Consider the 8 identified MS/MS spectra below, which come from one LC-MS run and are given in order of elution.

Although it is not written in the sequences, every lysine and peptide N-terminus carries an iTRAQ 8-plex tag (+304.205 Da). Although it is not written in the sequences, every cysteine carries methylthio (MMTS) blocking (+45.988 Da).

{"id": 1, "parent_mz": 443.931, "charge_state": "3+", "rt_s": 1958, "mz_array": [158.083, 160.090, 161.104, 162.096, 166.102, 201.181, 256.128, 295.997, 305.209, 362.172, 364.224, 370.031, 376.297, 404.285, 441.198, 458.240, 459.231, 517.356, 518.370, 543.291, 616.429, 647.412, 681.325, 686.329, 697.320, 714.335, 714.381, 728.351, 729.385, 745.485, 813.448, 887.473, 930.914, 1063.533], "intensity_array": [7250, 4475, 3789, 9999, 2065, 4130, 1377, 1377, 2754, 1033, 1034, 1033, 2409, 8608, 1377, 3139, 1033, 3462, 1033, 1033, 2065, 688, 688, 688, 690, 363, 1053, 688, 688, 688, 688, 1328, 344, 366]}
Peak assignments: y4 (458.24), b1 (404.29), b2 (517.36), b3 (616.43), y6-NH3 (697.32)
Candidate sequences:
1. VIVQQPGER: confident

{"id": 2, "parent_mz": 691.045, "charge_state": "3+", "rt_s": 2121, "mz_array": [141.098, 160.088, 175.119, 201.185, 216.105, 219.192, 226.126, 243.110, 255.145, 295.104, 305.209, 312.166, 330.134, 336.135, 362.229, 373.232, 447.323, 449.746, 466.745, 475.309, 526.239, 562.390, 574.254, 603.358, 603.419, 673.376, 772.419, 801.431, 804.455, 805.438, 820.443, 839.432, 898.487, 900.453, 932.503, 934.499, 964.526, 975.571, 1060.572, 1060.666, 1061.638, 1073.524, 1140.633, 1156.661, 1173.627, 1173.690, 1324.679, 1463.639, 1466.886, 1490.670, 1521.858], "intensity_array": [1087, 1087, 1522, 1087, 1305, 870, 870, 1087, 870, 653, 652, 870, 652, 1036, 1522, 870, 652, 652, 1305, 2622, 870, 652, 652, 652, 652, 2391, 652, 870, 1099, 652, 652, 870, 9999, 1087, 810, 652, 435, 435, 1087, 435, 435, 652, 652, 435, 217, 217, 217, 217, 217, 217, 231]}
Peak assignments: y1 (175.12), y6 (673.38), y7 (801.43), y8 (898.49), y8 2+ (449.75), b1 (362.23), b5 (804.46), b6 (932.50), b7 (1060.57), y2-NH3 (255.15), a2 (447.32), int QN (243.11)
Candidate sequences:
1. GLSQNQQIPQNSVTPR: confident

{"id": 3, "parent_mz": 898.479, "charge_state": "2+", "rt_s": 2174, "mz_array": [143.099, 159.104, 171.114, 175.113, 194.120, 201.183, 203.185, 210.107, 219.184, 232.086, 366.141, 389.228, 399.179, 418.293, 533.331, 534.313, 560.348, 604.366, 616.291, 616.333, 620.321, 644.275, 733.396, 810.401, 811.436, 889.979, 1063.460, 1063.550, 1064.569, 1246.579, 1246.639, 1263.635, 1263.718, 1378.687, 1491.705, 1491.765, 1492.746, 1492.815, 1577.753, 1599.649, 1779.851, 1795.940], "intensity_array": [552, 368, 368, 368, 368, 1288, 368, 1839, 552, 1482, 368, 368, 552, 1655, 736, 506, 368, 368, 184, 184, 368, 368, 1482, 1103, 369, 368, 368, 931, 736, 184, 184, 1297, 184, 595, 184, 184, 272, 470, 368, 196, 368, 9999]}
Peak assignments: y6 (616.29), y8 (810.40), y10 (1063.55), y12 (1263.64), y13 (1378.69), b1 (418.29), b2 (533.33), b3 (604.37), b4 (733.40), precursor-NH3 2+ (889.98)
Candidate sequences:
1. LDAEPRPPPTQEAA: probable

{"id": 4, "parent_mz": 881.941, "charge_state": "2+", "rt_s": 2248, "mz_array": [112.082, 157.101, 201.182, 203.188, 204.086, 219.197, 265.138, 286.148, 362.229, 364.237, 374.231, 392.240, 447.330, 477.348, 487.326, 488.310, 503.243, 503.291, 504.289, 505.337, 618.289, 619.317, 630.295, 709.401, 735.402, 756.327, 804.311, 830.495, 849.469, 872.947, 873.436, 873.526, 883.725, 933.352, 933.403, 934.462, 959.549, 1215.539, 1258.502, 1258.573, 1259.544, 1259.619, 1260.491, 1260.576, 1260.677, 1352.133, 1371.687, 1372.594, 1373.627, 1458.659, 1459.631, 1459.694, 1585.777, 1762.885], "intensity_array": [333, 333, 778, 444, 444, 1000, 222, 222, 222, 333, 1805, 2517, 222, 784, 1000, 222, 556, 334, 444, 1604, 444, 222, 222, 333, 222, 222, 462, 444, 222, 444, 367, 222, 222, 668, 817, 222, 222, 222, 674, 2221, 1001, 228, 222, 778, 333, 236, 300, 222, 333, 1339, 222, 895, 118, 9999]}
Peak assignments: y5 (618.29), y8 (933.40), y11 (1258.57), b1 (392.24), b2 (505.34), b5 (830.50), b6 (959.55), y2-NH3 (286.15), b2-H2O (487.33), b10-H2O (1371.69), a2 (477.35), precursor-H2O 2+ (872.95), precursor-NH3 2+ (873.44)
Candidate sequences:
1. SIPLDEGEDEAQR: probable

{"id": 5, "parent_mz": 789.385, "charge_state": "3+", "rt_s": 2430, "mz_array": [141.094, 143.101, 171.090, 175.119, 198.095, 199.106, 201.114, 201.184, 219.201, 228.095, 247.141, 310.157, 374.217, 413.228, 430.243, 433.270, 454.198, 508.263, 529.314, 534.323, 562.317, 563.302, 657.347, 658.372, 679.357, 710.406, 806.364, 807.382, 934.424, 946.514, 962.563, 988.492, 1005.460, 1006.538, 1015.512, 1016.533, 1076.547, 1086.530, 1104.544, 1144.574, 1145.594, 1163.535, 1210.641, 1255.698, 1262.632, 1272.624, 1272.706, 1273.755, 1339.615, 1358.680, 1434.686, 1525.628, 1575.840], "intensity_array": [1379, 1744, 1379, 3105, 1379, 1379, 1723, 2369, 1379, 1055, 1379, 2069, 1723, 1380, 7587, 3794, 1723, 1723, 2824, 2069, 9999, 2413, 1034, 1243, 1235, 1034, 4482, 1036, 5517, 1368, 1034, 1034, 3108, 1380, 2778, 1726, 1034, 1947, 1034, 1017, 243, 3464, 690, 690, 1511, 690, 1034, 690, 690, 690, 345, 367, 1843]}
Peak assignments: y1 (175.12), y4 (430.24), y5 (529.31), y7 (806.36), y8 (934.42), y9 (1005.46), y11 (1163.54), b2 (433.27), b3 (562.32), b9 (1104.54), b8-H2O (1015.51), b9-H2O (1086.53), b11-H2O (1272.62), a3 (534.32), a9 (1076.55), int PT (199.11)
Candidate sequences:
1. GAEPETGSAVSAAQCQVGPTR: confident

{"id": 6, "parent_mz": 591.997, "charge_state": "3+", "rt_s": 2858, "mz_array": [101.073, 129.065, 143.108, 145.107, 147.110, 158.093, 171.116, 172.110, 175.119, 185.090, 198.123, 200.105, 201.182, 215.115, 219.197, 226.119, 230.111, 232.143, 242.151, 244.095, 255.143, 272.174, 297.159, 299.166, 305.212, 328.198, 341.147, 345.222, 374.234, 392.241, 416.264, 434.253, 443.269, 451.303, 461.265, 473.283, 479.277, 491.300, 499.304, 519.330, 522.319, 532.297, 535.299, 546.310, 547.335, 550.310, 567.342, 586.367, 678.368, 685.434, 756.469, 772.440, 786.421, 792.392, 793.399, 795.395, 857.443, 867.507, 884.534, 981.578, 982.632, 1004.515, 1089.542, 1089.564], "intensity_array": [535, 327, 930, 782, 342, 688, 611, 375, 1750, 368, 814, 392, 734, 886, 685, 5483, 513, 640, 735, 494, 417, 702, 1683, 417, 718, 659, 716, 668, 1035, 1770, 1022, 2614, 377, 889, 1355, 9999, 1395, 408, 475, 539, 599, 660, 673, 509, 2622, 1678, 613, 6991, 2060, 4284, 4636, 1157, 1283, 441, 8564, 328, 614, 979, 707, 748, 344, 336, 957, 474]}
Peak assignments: y1 (175.12), y2 (232.14), y3 (345.22), y4 (416.26), y5 (473.28), y6 (586.37), y7 (685.43), y8 (756.47), y9 (884.53), y10 (981.58), y10 2+ (491.30), b1 (392.24), b2 (479.28), b3 (550.31), b4 (678.37), b5 (793.40), b8 (1089.54), y1-NH3 (158.09), y2-NH3 (215.12), y3-NH3 (328.20), y9-NH3 (867.51), y9-NH3 2+ (434.25), b2-H2O (461.27), b3-H2O (532.30), a3 (522.32), int GA (129.07), int PQ-CO (198.12), int AQ (200.11), int PQ (226.12), int LGA (242.15), int QDP (341.15), cleaved tag (305.21)
Candidate sequences:
1. SSAQDPQAVLGALGR: confident

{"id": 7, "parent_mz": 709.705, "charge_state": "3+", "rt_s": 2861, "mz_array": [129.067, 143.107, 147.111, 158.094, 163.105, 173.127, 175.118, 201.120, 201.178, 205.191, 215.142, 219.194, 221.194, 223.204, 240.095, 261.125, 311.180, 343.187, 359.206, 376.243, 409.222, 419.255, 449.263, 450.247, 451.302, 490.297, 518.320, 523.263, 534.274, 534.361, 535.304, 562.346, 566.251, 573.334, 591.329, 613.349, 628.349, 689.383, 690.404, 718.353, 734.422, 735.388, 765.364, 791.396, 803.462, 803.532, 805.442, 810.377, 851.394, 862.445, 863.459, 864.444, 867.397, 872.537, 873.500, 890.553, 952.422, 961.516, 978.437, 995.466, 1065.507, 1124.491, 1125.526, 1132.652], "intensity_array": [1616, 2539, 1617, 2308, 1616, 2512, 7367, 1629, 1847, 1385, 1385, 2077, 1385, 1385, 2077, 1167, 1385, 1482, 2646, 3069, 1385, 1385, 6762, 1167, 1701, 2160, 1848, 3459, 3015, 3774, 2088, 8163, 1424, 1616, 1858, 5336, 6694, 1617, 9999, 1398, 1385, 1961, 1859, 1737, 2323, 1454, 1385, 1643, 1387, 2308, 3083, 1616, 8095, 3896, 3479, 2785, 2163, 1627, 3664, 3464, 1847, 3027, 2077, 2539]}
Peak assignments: y1 (175.12), y3 (409.22), y4 (523.26), y7 (810.38), y8 (867.40), y9 (995.47), y10 (1124.49), b2 (449.26), b3 (562.35), b4 (690.40), b8 (1132.65), y1-NH3 (158.09), y9-NH3 (978.44), b6-NH3 (873.50), a3 (534.36)
Candidate sequences:
1. SGLQLSLEQGTGENSFR: confident

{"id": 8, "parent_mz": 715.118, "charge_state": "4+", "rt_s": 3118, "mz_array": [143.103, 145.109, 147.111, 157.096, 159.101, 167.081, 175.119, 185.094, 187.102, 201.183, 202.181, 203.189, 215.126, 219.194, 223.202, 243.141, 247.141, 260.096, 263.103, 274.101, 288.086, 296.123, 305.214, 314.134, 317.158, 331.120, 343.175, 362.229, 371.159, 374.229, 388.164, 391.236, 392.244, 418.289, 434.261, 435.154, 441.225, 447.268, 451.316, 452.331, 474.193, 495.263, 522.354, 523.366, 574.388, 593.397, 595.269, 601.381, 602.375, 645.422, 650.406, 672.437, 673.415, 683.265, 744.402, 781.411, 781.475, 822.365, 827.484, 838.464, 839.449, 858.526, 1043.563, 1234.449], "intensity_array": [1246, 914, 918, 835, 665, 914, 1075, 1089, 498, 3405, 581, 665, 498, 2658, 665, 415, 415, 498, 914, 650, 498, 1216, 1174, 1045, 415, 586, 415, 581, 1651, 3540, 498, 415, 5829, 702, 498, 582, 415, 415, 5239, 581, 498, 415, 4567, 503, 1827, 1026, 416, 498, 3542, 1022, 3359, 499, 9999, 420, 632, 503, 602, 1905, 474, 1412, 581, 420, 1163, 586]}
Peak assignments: y1 (451.32), y2 (522.35), y3 (593.40), y4 (650.41), y5 2+ (391.24), y6 (838.46), b1 (392.24), b3 (602.38), b4 (673.42), b8 (1043.56), a3 (574.39), a4 (645.42), int VF (247.14), int FD (263.10), int SEG (274.10), int PSE-H2O (296.12), int PSE (314.13), int AGSD (331.12), cleaved tag (305.21)
Candidate sequences:
1. SPLAPSEGAGSDVFDGDLGMGAAK: probable

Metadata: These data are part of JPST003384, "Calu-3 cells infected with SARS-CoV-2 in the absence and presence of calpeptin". The sample derives from Homo sapiens. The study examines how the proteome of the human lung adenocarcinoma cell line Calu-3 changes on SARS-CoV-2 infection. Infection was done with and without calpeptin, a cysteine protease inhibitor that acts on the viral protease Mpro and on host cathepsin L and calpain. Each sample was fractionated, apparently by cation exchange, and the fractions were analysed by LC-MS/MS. The sample: strain: Calu-3; material: cells. Peptides were generated by digestion with trypsin. MS instrument: TripleTOF 5600.